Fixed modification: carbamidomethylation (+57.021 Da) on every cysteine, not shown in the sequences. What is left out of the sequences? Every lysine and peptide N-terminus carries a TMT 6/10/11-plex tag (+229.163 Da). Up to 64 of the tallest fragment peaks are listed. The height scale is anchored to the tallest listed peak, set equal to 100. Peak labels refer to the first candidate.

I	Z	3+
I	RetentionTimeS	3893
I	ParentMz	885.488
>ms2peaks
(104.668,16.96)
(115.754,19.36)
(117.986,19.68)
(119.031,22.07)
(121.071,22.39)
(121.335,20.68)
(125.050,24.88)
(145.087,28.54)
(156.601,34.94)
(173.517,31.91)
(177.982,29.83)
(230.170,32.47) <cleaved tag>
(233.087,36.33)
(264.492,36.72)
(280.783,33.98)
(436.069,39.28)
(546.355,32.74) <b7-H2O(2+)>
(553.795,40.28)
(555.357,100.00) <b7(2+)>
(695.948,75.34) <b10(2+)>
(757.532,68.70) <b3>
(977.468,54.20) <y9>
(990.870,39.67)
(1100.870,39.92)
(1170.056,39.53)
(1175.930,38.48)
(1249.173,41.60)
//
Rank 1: GLKPPSAPLAASEVTNSNSAER 60%
Neutral mass: 2653.442 Da

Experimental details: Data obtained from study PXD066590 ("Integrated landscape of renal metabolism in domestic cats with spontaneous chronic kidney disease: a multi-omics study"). This sample is of Felis catus origin. Sample details: material: kidney medulla. The peptides come from proteins digested with trypsin. The spectra were recorded on Orbitrap Fusion Lumos.